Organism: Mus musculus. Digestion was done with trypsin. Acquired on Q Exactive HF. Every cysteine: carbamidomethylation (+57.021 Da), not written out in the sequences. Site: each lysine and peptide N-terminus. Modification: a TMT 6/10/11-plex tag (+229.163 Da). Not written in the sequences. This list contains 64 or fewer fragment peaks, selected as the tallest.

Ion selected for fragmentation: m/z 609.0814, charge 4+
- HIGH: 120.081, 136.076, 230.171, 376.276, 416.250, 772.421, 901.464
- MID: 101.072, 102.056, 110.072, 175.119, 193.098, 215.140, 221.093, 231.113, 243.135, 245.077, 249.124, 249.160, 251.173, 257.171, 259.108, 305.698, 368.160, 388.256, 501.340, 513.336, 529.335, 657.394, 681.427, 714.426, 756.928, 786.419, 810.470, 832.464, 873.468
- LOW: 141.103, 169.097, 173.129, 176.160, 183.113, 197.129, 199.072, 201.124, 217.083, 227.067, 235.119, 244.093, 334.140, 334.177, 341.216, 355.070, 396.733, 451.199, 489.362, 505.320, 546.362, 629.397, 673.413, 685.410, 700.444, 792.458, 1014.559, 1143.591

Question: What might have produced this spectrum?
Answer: WIQDEIEFGYIEAPHK
Reliability: 0.99
Lower-ranked matches: none

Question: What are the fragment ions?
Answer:
101.072  imm Q
102.056  imm E
110.072  imm H
120.081  imm F
136.076  imm Y
141.103  int(AP-CO)
169.097  int(AP)
193.098  int(GY-CO)
215.140  int(EI-CO)
217.083  int(DE-CO)
221.093  int(GY)
227.067  int(DE-H2O)
230.171  cleaved tag
235.119  int(PH)
243.135  int(EI)
244.093  int(QD)
245.077  int(DE)
257.171  y2(2+)
305.698  y3(2+)
334.140  int(EFG)
334.177  int(GYI)
341.216  y4(2+)
368.160  int(FGY)
376.276  y1
388.256  a1
396.733  y5-H2O(2+)
416.250  b1
501.340  a2
513.336  y2
529.335  b2
629.397  a3
657.394  b3
681.427  y4
772.421  b4
792.458  y5-H2O
810.470  y5
873.468  a5
901.464  b5
1143.591  b7

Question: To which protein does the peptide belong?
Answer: Protein-arginine deiminase type-2 (Padi2, Q08642), residues 356 to 371.

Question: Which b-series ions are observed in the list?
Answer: b1, b2, b3, b4, b5 and b7.